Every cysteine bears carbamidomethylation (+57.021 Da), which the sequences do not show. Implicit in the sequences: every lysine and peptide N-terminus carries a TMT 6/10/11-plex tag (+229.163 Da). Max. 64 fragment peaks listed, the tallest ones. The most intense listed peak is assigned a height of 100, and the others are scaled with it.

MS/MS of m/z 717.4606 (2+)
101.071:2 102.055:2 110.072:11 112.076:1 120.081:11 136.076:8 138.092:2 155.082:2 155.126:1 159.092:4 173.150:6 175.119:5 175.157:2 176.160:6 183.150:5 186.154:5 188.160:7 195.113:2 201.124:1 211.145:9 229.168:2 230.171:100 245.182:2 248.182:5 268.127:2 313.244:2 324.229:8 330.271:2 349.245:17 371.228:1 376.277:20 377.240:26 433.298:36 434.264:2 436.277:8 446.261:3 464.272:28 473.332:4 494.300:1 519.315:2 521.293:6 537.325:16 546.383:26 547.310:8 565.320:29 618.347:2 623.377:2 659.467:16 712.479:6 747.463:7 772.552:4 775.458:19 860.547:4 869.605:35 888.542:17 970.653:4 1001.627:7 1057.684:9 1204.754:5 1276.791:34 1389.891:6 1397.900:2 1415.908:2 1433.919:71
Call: FSTPLGILK
Match probability: 50%
Not ruled out: FSPTLIGLK (confidence 15%)
Precursor neutral mass: 1432.907 Da
Fragment ions, assuming the first:
- intact tag, 230.171
- precursor+, 1433.919
- y6+, 869.605
- b3+, 565.320
- b2+, 464.272
- b1+, 377.240
- y1+, 376.277
- b5+, 775.458
- a1+, 349.245
- y4+, 659.467
- a3+, 537.325
- immonium F, 120.081
- y8+, 1057.684
- a2+, 436.277
- b3-H2O+, 547.310
- a5+, 747.463
- y7+, 970.653
- y5+, 772.552
- b2-H2O+, 446.261

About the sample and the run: In terms of species, the sample is from Homo sapiens. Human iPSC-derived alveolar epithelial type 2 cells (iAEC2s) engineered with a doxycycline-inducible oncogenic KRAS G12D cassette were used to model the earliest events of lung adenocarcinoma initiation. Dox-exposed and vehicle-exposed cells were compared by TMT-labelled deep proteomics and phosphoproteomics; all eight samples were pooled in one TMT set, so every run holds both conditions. The sample: strain: iPSC line with NKX2-1 GFP and SFTPC tdTomato reporters; material: iPSC-derived alveolar epithelial type 2 cells; genotype: doxycycline-inducible KRAS G12D in AAVS1; extract: whole proteome; tmt mix: doxycycline vs vehicle. enzyme=trypsin. Analysis was carried out on Q Exactive HF-X. Charge deconvolution was applied to those fragments whose charge was readable.